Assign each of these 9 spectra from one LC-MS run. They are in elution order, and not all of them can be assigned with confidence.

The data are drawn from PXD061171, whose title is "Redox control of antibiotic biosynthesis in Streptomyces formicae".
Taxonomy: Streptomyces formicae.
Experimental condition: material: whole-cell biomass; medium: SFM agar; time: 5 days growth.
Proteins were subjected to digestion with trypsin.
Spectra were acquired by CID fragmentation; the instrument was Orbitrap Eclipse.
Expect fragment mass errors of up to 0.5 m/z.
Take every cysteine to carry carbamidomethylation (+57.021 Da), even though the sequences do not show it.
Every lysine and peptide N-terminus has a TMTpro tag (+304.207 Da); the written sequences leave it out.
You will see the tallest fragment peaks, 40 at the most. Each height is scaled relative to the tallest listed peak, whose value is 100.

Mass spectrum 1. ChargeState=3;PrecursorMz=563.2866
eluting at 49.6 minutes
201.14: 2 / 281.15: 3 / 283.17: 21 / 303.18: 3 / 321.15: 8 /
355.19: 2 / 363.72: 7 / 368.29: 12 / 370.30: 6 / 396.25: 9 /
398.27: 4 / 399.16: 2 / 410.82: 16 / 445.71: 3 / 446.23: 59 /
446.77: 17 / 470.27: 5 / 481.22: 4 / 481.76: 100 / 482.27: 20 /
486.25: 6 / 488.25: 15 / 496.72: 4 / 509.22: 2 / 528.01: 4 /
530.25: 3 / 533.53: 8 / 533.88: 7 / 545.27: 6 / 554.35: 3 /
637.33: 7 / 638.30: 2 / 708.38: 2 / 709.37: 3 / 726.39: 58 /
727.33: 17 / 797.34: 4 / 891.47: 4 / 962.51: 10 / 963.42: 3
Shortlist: {"EVTDAAAPAPDQQA": "60%"}
Precursor neutral mass: 1686.838 Da
Identified fragments:
mz,ion
410.82,b5²⁺
446.23,b6²⁺
481.76,b7²⁺
530.25,b8²⁺
708.38,y7-H2O
726.39,y7
727.33,y7 M+1
797.34,y8
891.47,b6
962.51,b7
963.42,b7 M+1

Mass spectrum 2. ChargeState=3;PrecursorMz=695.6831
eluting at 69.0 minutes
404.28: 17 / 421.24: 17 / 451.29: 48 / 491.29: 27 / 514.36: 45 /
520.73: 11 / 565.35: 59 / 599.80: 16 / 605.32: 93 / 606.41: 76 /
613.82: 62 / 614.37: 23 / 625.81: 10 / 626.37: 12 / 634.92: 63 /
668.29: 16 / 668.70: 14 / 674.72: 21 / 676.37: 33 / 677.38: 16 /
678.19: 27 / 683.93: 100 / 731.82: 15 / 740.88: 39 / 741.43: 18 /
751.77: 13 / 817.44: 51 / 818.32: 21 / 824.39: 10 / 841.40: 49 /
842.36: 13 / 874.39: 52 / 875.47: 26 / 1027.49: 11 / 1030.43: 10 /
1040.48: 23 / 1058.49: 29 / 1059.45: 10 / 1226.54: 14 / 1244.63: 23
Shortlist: {"WNPDGPSWM(+15.99)ENK": "99%"}
Chemical formula: C81[13C]14H139N19[15N]4O27S
Intensity explained: 69%
Precursor neutral mass: 2084.027 Da
Identified fragments:
mz,ion
421.24,y4²⁺
451.29,y1
491.29,b1
514.36,y5²⁺
520.73,b7-H2O²⁺
565.35,y2
605.32,b2
613.82,b8-H2O²⁺
625.81,y8-H2O²⁺
634.92,y8²⁺
676.37,y3-H2O
731.82,y10-H2O²⁺
740.88,y10²⁺
817.44,b4
818.32,b4 M+1
824.39,y4-NH3
841.40,y4
842.36,y4 M+1
874.39,b5
875.47,b5 M+1
1027.49,y5
1040.48,b7-H2O
1058.49,b7
1059.45,b7 M+1
1226.54,b8-H2O
1244.63,b8

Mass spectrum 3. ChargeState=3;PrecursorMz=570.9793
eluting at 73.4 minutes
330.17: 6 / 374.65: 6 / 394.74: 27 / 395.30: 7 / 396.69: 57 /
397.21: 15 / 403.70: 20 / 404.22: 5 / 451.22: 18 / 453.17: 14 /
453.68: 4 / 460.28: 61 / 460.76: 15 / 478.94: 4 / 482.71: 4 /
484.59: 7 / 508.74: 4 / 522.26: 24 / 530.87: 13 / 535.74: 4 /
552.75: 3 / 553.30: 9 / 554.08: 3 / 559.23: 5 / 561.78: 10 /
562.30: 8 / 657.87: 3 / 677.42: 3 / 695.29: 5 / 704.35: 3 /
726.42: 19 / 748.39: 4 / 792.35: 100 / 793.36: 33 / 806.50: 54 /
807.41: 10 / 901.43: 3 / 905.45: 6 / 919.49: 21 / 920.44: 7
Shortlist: {"VTATELPDYIER": "90%"}
Chemical formula: C70[13C]7H124N16[15N]2O25
Intensity explained: 68%
Precursor neutral mass: 1709.916 Da
Identified fragments:
mz,ion
396.69,y6²⁺
403.70,b5²⁺
404.22,b1
451.22,b6-H2O²⁺
453.17,y7²⁺
460.28,b6²⁺
562.30,y4-H2O
677.42,b4
695.29,y5
704.35,b10²⁺
792.35,y6
793.36,y6 M+1
806.50,b5
807.41,b5 M+1
905.45,y7
919.49,b6
920.44,b6 M+1

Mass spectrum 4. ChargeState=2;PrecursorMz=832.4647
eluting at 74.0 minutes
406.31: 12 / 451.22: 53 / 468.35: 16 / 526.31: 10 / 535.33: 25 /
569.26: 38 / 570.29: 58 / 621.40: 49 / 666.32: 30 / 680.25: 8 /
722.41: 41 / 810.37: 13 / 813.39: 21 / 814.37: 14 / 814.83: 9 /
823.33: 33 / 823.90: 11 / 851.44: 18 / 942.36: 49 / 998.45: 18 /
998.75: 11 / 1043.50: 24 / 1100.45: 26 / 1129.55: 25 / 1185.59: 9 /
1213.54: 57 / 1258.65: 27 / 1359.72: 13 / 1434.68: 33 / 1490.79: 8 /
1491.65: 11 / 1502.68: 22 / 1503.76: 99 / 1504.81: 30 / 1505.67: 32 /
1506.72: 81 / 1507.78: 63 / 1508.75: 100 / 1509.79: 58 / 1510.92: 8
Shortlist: {"TEMFETGLK": "99%"}
Chemical formula: C62[13C]14H124N12[15N]4O22S
Intensity explained: 42%
Precursor neutral mass: 1662.915 Da
Identified fragments:
mz,ion
406.31,b1
451.22,y1
535.33,b2
621.40,y3
666.32,b3
722.41,y4
813.39,b4
814.37,b4 M+1
823.33,precursor-H2O²⁺
851.44,y5
942.36,b5
998.45,y6
1043.50,b6
1100.45,b7
1129.55,y7
1185.59,a8
1213.54,b8
1258.65,y8

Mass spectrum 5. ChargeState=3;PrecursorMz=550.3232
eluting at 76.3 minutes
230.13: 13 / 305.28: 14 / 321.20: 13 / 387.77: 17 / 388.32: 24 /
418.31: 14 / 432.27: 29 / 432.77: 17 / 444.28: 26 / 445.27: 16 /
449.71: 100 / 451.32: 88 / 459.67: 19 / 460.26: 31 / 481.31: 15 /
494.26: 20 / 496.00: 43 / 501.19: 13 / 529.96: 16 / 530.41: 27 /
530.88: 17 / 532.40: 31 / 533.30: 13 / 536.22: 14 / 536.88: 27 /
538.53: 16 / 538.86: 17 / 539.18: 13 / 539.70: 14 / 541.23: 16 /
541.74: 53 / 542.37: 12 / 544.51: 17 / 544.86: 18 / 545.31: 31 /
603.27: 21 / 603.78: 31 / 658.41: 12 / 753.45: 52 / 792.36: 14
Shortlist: {"LSGTEAQLTGLVR": "90%"}
Chemical formula: C65[13C]7H126N18[15N]2O23
Intensity explained: 22%
Precursor neutral mass: 1647.948 Da
Identified fragments:
mz,ion
418.31,b1
432.27,b6²⁺
444.28,y4
494.26,y9²⁺
496.00,b7²⁺
545.31,y5
603.78,b9²⁺
658.41,y6
792.36,b5

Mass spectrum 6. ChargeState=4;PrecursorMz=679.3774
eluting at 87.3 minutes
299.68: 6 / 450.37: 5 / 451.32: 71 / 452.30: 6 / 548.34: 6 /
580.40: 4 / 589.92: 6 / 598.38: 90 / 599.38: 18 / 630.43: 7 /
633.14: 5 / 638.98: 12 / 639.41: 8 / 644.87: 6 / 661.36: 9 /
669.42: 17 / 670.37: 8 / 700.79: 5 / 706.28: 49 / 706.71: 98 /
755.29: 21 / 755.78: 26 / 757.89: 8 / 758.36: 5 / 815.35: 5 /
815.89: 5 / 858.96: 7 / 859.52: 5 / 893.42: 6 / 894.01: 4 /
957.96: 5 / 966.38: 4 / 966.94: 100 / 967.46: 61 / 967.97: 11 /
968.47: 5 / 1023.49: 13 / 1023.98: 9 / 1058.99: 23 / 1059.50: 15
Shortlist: {"VILLDGAYHEVDSSELAFK": "90%"}
Chemical formula: C112[13C]14H198N24[15N]4O37
Intensity explained: 50%
Precursor neutral mass: 2713.480 Da
Identified fragments:
mz,ion
299.68,y2²⁺
451.32,y1
452.30,y1 M+1
580.40,y2-H2O
598.38,y2
599.38,y2 M+1
630.43,b3
669.42,y3
670.37,y3 M+1
757.89,b11²⁺
815.35,b12²⁺
858.96,b13²⁺
957.96,b15-H2O²⁺
966.94,b15²⁺
1023.49,b16²⁺
1058.99,b17²⁺

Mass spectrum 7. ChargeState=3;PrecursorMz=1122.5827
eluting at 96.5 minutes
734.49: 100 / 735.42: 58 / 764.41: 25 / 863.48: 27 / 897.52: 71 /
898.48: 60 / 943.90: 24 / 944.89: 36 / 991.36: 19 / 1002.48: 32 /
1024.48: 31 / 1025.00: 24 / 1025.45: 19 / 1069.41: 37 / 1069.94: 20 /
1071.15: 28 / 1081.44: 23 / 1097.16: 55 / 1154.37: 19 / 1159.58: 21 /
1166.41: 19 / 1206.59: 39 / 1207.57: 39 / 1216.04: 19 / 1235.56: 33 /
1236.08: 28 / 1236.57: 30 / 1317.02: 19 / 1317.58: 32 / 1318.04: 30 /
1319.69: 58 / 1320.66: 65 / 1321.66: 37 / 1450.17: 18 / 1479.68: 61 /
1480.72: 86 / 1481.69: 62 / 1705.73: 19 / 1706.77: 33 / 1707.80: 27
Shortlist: {"M(+15.99)LNEIEGVLCPEPEGAFYVYPSVK": "90%"}
Chemical formula: C141[13C]14H239N29[15N]4O45S2
Intensity explained: 36%
Precursor neutral mass: 3364.726 Da
Identified fragments:
mz,ion
734.49,y4
735.42,y4 M+1
897.52,y5
943.90,y14²⁺
1024.48,y15²⁺
1159.58,y7
1206.59,b8
1235.56,b19²⁺
1317.02,b20²⁺
1319.69,b9
1479.68,b10
1705.73,b12

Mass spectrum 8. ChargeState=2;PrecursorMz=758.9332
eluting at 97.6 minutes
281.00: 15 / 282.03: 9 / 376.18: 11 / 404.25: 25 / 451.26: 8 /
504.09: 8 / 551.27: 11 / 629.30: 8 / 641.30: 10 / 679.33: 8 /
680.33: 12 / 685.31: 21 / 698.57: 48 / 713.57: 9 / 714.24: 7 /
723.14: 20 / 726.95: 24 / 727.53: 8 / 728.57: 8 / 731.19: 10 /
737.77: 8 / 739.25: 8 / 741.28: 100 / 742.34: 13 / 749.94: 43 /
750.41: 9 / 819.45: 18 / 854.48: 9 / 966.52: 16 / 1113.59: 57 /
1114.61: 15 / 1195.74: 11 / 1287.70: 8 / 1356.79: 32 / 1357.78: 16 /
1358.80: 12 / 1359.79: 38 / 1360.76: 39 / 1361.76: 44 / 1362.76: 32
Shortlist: {"VFFGVGGGGLFR": "90%"}
Chemical formula: C67[13C]7H110N16[15N]2O16
Intensity explained: 35%
Precursor neutral mass: 1515.852 Da
Identified fragments:
mz,ion
376.18,a1
404.25,b1
551.27,b2
680.33,b3-H2O
698.57,b3
727.53,a4
749.94,precursor-H2O²⁺
819.45,y9
854.48,b5
966.52,y10
1113.59,y11
1114.61,y11 M+1
1195.74,b10

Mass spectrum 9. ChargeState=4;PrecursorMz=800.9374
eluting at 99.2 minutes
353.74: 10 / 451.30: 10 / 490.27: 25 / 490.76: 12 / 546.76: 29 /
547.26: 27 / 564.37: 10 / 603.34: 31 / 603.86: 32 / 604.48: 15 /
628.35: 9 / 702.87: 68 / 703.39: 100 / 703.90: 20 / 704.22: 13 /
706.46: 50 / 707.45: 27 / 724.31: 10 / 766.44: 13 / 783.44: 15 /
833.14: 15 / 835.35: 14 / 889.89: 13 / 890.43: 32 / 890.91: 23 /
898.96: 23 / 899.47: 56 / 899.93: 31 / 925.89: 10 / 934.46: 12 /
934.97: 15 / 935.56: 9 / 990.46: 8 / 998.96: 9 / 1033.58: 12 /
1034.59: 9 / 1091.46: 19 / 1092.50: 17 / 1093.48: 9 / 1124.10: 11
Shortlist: {"QGAYLAALLQAPSQYDWAAATPTGK": "90%"}
Chemical formula: C134[13C]14H228N32[15N]4O42
Intensity explained: 33%
Precursor neutral mass: 3199.720 Da
Identified fragments:
mz,ion
451.30,y1
490.27,b2 or y2-H2O
603.86,y9²⁺
702.87,b11²⁺
706.46,y4
707.45,y4 M+1
724.31,b4
898.96,y14²⁺
934.97,y15²⁺
998.96,y16²⁺
1091.46,b17²⁺